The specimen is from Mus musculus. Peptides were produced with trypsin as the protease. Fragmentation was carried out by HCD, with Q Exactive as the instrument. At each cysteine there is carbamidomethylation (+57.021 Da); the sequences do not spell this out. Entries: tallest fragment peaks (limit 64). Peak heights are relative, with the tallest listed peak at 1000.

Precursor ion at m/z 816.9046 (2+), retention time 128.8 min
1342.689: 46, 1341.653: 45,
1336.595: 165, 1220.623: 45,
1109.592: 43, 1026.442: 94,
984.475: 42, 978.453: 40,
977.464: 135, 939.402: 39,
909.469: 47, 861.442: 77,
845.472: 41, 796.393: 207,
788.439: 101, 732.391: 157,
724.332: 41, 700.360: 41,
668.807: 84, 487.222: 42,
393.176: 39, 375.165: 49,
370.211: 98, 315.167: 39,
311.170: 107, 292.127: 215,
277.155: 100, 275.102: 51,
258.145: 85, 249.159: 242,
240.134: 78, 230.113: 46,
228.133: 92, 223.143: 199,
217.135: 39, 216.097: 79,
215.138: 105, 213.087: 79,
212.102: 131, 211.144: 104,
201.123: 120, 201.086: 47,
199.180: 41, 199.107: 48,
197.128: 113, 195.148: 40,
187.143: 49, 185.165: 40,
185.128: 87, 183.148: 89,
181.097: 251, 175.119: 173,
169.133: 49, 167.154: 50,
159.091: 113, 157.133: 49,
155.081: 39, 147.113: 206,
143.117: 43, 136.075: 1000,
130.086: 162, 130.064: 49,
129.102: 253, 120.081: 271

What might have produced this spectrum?
1. YQTMSILPM[Oxidation]ELYK [99%]

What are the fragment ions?
Imm-Y	136.08
y(1)-H2O	129.10
b(2)	292.13
y(6)	796.39
y(1)	147.11
y(1)-NH3	130.09
y(6)-CH4SO	732.39
b(2)-NH3	275.10
b(3)-H2O	375.17
y(7)	909.47
y(11)	1341.65
y(9)	1109.59
internal LPM[Oxidation]E	487.22
b(6)	724.33
y(7)-CH4SO	845.47
b(3)	393.18

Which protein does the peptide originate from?
Ras/Rap GTPase-activating protein SynGAP (Syngap1, F6SEU4), residues 406 to 418.

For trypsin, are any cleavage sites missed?
None were missed.

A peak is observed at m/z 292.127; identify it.
The peak at m/z 292.127 is the ion b(2), which here means the first 2 residues (YQ), charge 1+.